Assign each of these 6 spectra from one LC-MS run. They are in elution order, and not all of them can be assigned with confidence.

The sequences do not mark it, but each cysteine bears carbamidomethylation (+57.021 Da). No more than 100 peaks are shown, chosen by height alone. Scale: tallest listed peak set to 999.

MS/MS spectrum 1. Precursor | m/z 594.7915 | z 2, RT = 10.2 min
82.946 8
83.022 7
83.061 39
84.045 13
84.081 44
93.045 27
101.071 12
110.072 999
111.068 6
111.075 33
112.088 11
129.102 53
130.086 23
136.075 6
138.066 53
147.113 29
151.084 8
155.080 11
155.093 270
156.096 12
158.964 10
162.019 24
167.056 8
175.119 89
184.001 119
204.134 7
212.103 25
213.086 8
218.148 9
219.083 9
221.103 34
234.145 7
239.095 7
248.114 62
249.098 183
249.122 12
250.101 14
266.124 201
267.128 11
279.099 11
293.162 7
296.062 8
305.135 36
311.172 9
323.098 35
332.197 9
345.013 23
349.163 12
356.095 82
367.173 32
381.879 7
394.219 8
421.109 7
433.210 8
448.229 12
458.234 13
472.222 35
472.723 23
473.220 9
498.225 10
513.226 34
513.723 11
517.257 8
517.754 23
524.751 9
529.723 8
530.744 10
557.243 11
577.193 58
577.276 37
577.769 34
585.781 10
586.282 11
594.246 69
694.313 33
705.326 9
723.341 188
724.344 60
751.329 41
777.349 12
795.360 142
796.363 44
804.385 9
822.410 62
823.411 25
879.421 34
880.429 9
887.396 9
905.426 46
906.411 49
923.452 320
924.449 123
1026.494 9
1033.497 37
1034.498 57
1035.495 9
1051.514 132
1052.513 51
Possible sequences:
* HQNGIFSNGSK | 90%
Error: +0.1 ppm
Matched intensity: 53%
Matched peaks: 147.113 y1, 234.145 y2, 923.452 y9, 1051.514 y10, 266.124 b2, 129.102 y1-H2O, 130.086 y1-NH3, 1033.497 y10-H2O, 1034.498 y10-NH3, 517.257 y10-H2O++, 517.754 y10-NH3++, 248.114 b2-H2O, 249.098 b2-NH3, 513.226 b10-NH3++, 585.781 parent-H2O++, 586.282 parent-NH3++, 84.045 immonium Q-NH3, 84.081 immonium K-NH3, 101.071 immonium Q, 110.072 immonium H, 111.075 immonium H isotope, 250.101 b2-NH3 isotope, 267.128 b2 isotope, 513.723 b10-NH3++ isotope, 924.449 y9 isotope, 1035.495 y10-NH3 isotope, 1052.513 y10 isotope

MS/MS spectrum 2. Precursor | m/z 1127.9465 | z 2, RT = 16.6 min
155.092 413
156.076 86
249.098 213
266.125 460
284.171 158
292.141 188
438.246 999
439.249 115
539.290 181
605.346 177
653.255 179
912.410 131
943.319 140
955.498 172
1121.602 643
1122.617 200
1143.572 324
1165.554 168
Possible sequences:
* HQEEESETEEDEEDTPGHK | 90%
Error: +0.1 ppm
Matched intensity: 53%
Matched peaks: 284.171 y2, 438.246 y4, 539.290 y5, 912.410 y8, 266.125 b2, 653.255 b5, 249.098 b2-NH3, 292.141 int PGH, 439.249 y4 isotope

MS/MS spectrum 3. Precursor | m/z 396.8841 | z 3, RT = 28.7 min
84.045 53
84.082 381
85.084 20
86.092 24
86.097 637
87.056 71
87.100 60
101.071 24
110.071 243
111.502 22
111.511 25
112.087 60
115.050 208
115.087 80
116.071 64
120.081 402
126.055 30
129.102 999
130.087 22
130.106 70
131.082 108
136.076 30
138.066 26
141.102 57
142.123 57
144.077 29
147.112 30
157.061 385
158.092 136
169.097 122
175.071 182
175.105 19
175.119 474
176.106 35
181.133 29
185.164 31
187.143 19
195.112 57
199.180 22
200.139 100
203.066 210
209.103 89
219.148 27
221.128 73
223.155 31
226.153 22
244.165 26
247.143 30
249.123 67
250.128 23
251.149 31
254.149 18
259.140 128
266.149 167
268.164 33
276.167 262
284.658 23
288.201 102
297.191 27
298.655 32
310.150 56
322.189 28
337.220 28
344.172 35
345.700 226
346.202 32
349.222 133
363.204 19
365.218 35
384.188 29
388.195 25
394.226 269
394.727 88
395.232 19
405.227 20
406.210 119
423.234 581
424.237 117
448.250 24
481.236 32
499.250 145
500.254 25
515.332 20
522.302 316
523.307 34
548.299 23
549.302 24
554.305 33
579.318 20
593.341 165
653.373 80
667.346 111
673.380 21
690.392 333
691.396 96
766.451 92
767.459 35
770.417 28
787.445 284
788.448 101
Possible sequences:
* SDAKPPAVFTR | 99%
Error: +0.5 ppm
Matched intensity: 59%
Matched peaks: 175.119 y1, 276.167 y2, 423.234 y3, 522.302 y4, 593.341 y5, 690.392 y6, 345.700 y6++, 787.445 y7, 394.226 y7++, 203.066 b2, 499.250 b5, 298.655 b6++, 667.346 b7, 158.092 y1-NH3, 259.140 y2-NH3, 405.227 y3-H2O, 406.210 y3-NH3, 770.417 y7-NH3, 384.188 b4-H2O, 481.236 b5-H2O, 175.071 a2, 141.102 int PA-CO, 169.097 int PA, 195.112 int PP, 200.139 int AK, 219.148 int VF-CO, 221.128 int FT-CO, 226.153 int KP, 247.143 int VF, 249.123 int FT, 266.149 int PPA, 268.164 int PAV, 297.191 int AKP, 365.218 int PPAV, 84.082 immonium K-NH3, 112.087 immonium R-NH3, 120.081 immonium F, 85.084 immonium K-NH3 isotope, 250.128 int FT isotope, 346.202 y6++ isotope, 394.727 y7++ isotope, 395.232 y7++ 2nd isotope, 424.237 y3 isotope, 500.254 b5 isotope, 523.307 y4 isotope, 691.396 y6 isotope, 788.448 y7 isotope

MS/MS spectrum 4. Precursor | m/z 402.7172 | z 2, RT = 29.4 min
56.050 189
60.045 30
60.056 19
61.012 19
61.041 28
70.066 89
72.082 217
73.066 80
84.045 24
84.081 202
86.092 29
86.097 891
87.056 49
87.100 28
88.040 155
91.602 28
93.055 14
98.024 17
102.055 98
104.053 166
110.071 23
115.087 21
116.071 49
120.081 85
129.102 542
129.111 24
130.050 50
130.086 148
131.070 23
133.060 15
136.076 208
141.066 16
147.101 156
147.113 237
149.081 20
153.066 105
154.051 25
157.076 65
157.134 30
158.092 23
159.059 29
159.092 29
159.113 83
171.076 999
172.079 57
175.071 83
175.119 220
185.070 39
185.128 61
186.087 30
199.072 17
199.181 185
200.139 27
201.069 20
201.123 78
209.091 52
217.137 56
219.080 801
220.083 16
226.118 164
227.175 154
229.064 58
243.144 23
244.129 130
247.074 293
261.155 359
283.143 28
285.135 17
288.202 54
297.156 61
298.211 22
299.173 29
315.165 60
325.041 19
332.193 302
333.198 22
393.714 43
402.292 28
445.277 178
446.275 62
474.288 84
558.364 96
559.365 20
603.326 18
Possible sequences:
* DMLLANK | 99%
Error: -1.6 ppm
Matched intensity: 57%
Matched peaks: 147.113 y1, 261.155 y2, 332.193 y3, 445.277 y4, 558.364 y5, 247.074 b2, 129.102 y1-H2O, 130.086 y1-NH3, 243.144 y2-H2O, 244.129 y2-NH3, 315.165 y3-NH3, 229.064 b2-H2O, 88.040 a1, 219.080 a2, 393.714 parent-H2O++, 157.134 int LA-CO, 158.092 int AN-CO, 185.128 int LA, 186.087 int AN, 199.181 int LL-CO, 227.175 int LL, 298.211 int LLA, 299.173 int LAN, 84.081 immonium K-NH3, 86.097 immonium L/I, 87.056 immonium N, 104.053 immonium M, 87.100 immonium L/I isotope, 220.083 a2 isotope, 333.198 y3 isotope, 559.365 y5 isotope

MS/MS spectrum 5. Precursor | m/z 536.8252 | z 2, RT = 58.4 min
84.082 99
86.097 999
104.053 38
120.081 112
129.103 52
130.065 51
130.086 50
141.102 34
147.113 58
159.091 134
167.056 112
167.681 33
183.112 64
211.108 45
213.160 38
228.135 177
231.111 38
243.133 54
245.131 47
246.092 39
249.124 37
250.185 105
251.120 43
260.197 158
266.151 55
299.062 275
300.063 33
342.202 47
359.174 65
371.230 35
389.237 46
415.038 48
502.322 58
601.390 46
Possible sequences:
* INMLVIELK | 99%
Error: -0.3 ppm
Matched intensity: 65%
Matched peaks: 147.113 y1, 260.197 y2, 389.237 y3, 502.322 y4, 601.390 y5, 228.135 b2, 359.174 b3, 129.103 y1-H2O, 130.086 y1-NH3, 371.230 y3-H2O, 211.108 b2-NH3, 213.160 int LV, 243.133 int IE, 245.131 int ML, 246.092 int NM, 342.202 int VIE, 84.082 immonium K-NH3, 86.097 immonium L/I, 104.053 immonium M

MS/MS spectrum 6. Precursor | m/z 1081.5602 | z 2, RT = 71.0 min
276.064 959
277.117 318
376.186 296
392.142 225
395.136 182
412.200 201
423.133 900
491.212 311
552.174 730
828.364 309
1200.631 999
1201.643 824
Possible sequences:
* CDFEVLVVPWQNSSQLLK | 60%
* none of these | 40%
Matched peaks: 1200.631 y10, 276.064 b2, 423.133 b3, 552.174 b4, 395.136 a3, 277.117 int FE, 376.186 int FEV, 392.142 int DFE, 412.200 int PWQ, 491.212 int DFEV, 1201.643 y10 isotope

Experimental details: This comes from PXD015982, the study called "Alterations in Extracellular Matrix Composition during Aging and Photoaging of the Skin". Derived from Homo sapiens. Recorded for this sample: material: skin, forearm (sun-exposed); extract: cellular fraction (NaCl/CHAPS). Digestion of the proteins employed trypsin. Spectrometer: LTQ Orbitrap Velos.